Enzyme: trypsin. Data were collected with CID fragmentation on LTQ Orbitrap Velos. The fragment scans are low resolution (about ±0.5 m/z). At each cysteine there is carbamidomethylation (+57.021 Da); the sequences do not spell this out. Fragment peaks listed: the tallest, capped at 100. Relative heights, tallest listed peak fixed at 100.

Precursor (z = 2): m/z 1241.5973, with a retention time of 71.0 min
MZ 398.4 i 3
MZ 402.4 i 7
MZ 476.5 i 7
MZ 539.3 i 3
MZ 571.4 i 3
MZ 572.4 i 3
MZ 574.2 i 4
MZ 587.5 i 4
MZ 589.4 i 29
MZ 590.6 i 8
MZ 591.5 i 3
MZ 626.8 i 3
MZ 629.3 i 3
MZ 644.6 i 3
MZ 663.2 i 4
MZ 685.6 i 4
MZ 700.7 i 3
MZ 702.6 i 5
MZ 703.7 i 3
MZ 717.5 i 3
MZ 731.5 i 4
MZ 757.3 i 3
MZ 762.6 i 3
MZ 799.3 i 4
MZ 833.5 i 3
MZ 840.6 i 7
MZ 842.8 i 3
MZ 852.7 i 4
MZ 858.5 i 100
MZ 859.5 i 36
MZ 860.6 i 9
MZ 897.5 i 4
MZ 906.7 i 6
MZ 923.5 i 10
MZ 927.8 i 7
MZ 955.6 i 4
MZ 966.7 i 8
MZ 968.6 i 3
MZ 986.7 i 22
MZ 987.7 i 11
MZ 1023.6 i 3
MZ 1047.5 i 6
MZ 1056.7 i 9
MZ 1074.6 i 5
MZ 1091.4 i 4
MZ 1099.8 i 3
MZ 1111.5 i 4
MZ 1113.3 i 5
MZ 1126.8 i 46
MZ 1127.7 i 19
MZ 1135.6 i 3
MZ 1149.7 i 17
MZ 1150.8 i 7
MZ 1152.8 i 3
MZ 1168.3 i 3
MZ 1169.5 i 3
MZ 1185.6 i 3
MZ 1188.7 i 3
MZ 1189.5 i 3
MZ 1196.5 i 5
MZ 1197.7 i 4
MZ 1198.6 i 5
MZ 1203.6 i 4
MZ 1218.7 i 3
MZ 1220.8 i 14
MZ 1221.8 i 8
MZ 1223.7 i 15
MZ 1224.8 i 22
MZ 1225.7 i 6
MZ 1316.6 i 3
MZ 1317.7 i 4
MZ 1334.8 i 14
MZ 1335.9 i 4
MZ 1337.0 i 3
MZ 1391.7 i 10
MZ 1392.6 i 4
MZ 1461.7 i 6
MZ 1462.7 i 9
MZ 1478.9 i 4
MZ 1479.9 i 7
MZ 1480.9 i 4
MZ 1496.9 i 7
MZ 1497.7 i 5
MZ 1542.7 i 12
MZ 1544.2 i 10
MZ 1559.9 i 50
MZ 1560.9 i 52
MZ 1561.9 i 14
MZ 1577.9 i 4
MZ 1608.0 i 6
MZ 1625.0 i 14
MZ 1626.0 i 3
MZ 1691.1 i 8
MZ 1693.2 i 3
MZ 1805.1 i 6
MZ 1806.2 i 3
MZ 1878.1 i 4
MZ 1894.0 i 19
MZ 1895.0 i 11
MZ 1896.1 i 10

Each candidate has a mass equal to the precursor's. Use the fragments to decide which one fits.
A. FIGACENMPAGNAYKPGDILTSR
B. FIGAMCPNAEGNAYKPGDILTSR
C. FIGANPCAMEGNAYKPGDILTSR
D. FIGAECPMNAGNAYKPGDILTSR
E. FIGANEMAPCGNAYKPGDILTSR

FIGACENMPAGNAYKPGDILTSR, choice A. Matching the b and y ions to the spectrum gives 21 for A, 15 for B, 15 for C, 19 for D and 16 for E.

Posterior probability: 0.99
Assigned peaks: y4 = 476.5, y5 = 589.4, y8 = 858.5, y9 = 986.7, y10 = 1149.7, y11 = 1220.8, y12 = 1334.8, y13 = 1391.7, y14 = 1462.7, y15 = 1559.9, y16 = 1691.1, y17 = 1805.1, b8 = 923.5, b14 = 1496.9, b15 = 1625.0, b18 = 1894.0, y5-H2O = 571.4, y8-H2O = 840.6, y9-H2O = 968.6, y12-NH3 = 1317.7, b10-NH3 = 1074.6, y5 M+1 = 590.6, y8 M+1 = 859.5, y9 M+1 = 987.7, y10 M+1 = 1150.8, y11 M+1 = 1221.8, y12 M+1 = 1335.9, y13 M+1 = 1392.6, b14 M+1 = 1497.7, y15 M+1 = 1560.9, b15 M+1 = 1626.0, y17 M+1 = 1806.2, b18 M+1 = 1895.0